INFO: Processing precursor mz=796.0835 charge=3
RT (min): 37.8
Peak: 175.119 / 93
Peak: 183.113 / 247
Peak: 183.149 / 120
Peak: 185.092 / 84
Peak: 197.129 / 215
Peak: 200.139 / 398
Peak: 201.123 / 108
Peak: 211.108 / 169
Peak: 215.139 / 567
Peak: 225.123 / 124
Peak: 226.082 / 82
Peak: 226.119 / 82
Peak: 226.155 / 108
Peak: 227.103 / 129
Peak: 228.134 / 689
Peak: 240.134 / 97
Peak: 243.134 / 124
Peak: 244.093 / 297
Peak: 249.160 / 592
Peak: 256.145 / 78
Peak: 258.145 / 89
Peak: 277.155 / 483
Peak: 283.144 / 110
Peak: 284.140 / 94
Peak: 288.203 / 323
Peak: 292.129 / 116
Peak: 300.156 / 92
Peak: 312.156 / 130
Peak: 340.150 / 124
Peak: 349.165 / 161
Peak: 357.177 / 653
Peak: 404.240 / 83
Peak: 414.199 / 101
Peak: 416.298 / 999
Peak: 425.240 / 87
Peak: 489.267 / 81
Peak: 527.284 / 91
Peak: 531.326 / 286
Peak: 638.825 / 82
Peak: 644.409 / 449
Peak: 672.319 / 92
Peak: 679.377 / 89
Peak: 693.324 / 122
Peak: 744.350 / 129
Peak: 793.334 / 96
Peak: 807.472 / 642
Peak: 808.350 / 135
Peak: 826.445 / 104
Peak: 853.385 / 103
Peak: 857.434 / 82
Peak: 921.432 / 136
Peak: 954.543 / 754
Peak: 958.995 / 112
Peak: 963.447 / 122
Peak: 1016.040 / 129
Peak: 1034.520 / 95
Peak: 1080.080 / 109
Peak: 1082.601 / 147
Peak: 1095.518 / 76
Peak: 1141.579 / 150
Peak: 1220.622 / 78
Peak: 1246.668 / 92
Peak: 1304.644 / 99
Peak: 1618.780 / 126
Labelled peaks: y_3 +LRK 416.298 | y_4 +D 531.326 | y_5 +L 644.409 | y_6 +Y 807.472 | y_6^2 404.240 | y_7 +F 954.543 | y_8 +Q 1082.601 | y_12 1618.780 | y_15^2 +GLK 958.995 | b_2 +IN 228.134 | b_3 +E 357.177 | b_5 +LG 527.284 | b_10 1141.579 | b_11 +Y 1304.644 | b_2-NH3 211.108 | b_3-NH3 340.150 | a_2 200.139 | internal-EL-CO 215.139 | internal-EL-H2O 225.123 | internal-NE-H2O 226.082 | internal-KE-H2O 240.134 | internal-EL 243.134 | internal-NE 244.093 | internal-YL-CO 249.160 | internal-KE 258.145 | internal-YL 277.155 | internal-YQ 292.129 | internal-ELG 300.156 | internal-NELG 414.199
Likeliest peptide: INELGLKEEDYQFYLDLRK
Posterior probability: 0.99
Mods: none; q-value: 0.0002; Protein's organism: Roseburia intestinalis; Measured neutral mass: 2385.229 Da

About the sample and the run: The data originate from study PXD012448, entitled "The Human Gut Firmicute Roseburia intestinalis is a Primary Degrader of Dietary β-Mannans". Sample origin: Roseburia intestinalis L1-82. Sample conditions: strain: L1-82; genome: PRJNA30005; medium: YCFA with 0.5% acetylated galactoglucomannan; time: mid-exponential phase. Peptides were generated by digestion with trypsin. Fragmentation was carried out by HCD, with Q Exactive as the instrument.